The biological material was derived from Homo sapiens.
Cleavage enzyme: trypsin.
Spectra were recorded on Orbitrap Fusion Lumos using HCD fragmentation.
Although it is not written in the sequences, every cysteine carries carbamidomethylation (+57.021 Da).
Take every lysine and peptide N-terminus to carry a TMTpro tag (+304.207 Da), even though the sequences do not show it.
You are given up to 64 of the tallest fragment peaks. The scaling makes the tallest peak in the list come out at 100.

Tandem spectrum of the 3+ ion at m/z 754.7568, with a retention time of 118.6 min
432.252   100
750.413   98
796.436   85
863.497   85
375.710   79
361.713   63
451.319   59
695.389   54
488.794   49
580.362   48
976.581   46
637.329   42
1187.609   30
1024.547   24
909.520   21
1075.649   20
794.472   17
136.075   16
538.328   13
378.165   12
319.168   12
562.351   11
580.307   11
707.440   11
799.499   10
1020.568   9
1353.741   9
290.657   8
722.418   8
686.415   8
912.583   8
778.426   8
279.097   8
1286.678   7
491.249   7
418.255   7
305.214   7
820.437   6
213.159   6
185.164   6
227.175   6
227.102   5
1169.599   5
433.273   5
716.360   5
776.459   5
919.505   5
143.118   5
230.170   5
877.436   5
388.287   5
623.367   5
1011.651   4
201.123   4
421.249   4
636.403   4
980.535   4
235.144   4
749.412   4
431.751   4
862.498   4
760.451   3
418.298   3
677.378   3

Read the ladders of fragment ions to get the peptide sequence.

Precursor: m/z 754.7568; charge: 3+; neutral mass: 2261.249 Da.

Series: y; read from: C-terminus; start: water plus a proton (19.018):
y1 451.319: +432.301 = K(+304.21)
y2 580.362: +129.043 = E
y3 695.389: +115.027 = D
y4 796.436: +101.047 = T
y5 909.520: +113.084 = L/I
y6 1024.547: +115.027 = D
y7 1187.609: +163.062 = Y
y8 1286.678: +99.069 = V
From the final y ion to the full peptide (MH+): 975.58 = a gap, left open

For the b series, read from the N-terminus and start from a proton (1.007):
b? 433.273: +432.266 = a gap (could be Q, or A + G, after taking off the terminal +304.21, in either order)
b? 580.307: +147.034 = M(+15.99)
b? 637.329: +57.022 = G
b? 750.413: +113.084 = L/I
b? 863.497: +113.084 = L/I
b? 976.581: +113.084 = L/I
b? 1075.649: +99.068 = V
b? 1353.741: +278.092 = a gap (could be D + Y, or F + M, or M + M(+15.99), in either order)

That gives {432.266}M(+15.99)GLLLVYDLTDEK; these steps do not settle the rest. Mass does not tell L from I, so L stands for either.

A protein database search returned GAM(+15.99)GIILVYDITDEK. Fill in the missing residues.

- (+304.21)-GA: calculated 432.266, observed 432.266
Peptide mass: 2261.247 Da (calculated).

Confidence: 0.99
Peak identities: y1+ = 451.319, y2+ = 580.362, y3+ = 695.389, y4+ = 796.436, y5+ = 909.520, y6+ = 1024.547, y7+ = 1187.609, y8+ = 1286.678, b2+ = 433.273, b3+ = 580.307, b4+ = 637.329, b5+ = 750.413, b6+ = 863.497, b7+ = 976.581, b8+ = 1075.649, b10+ = 1353.741, y2-H2O+ = 562.351, y3-H2O+ = 677.378, y4-H2O+ = 778.426, y7-H2O+ = 1169.599, b5-CH4SO+ = 686.415, b6-CH4SO+ = 799.499, b7-CH4SO+ = 912.583, b8-CH4SO+ = 1011.651, a5+ = 722.418, int(LV-CO) = 185.164, int(LV) = 213.159, int(II) = 227.175, int(YD) = 279.097, int(VYD) = 378.165, int(LVYD) = 491.249, Y immonium = 136.075, intact tag = 305.214